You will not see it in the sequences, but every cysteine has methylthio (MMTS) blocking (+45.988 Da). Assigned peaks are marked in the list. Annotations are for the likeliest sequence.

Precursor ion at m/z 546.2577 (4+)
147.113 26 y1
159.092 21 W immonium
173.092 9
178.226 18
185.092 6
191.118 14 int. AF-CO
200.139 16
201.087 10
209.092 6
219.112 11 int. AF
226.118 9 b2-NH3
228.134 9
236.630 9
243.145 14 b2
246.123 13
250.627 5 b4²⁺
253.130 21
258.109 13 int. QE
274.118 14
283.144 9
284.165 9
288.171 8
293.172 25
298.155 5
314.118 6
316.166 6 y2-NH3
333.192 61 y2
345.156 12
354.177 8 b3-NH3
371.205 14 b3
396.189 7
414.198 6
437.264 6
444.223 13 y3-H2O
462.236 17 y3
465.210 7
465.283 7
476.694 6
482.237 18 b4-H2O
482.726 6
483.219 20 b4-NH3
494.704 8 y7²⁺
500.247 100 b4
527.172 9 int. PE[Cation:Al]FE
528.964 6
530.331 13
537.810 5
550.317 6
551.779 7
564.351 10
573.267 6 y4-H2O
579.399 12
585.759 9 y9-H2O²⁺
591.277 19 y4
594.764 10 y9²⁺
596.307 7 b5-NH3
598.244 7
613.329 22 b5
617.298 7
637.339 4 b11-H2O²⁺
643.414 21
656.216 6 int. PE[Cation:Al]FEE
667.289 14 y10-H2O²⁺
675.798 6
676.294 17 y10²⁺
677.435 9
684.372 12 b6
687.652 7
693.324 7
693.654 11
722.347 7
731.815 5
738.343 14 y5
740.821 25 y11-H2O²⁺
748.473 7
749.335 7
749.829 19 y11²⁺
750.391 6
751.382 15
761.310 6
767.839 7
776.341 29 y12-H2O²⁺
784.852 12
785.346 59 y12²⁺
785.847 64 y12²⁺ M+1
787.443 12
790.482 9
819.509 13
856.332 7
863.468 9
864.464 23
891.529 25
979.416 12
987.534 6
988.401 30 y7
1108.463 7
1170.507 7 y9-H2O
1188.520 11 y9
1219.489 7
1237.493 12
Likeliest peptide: NKQEIAFYSLPEFEEWK and an aluminium ion in place of three protons (+23.958 Da), position not fixed by the fragments (0.90)
Organism: Mus musculus
Precursor neutral mass: 2181.002 Da

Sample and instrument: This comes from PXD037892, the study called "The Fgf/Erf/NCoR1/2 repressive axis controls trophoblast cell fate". Organism of origin: Mus musculus. Digestion enzyme: trypsin. Fragment ions were generated by HCD.